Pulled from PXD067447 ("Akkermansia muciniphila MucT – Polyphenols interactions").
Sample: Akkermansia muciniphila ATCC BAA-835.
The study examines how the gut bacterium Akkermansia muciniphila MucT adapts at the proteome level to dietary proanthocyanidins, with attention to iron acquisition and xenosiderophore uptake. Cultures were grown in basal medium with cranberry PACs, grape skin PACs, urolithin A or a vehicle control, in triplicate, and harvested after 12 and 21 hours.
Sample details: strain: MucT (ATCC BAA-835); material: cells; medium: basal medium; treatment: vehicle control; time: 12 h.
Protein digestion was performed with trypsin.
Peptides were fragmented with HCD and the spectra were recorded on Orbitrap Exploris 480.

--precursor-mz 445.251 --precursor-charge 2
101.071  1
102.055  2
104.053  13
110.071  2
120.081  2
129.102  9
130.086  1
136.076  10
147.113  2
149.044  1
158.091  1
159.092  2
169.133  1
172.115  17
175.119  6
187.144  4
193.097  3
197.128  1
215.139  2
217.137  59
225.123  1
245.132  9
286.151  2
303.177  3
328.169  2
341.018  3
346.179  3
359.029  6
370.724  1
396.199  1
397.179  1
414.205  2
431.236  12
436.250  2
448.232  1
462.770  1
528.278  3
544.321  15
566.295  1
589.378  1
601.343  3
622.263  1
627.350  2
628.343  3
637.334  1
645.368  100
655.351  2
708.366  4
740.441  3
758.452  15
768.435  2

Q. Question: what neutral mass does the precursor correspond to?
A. Using (m/z − 1.00728) × 2, the mass is 888.487 Da.

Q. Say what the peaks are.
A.
175.119 y1
303.177 y2
431.236 y3
544.321 y4
645.368 y5
758.452 y6
245.132 b2
346.179 b3
158.091 y1-17
286.151 y2-17
628.343 y5-17
740.441 y6-18
370.724 y6-18^2
328.169 b3-18
217.137 a2
187.144 internal IT-28
197.128 internal IT-18
215.139 internal IT
101.071 Imm-Q
104.053 Imm-M

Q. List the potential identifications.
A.
- MITLQQR (confidence 99%)
Likely also present: KGENVVAAEVYR, 3+, precursor 445.58. Ions: b5 528.278, y4 566.295, b6 627.350, y5 637.334, y6 708.366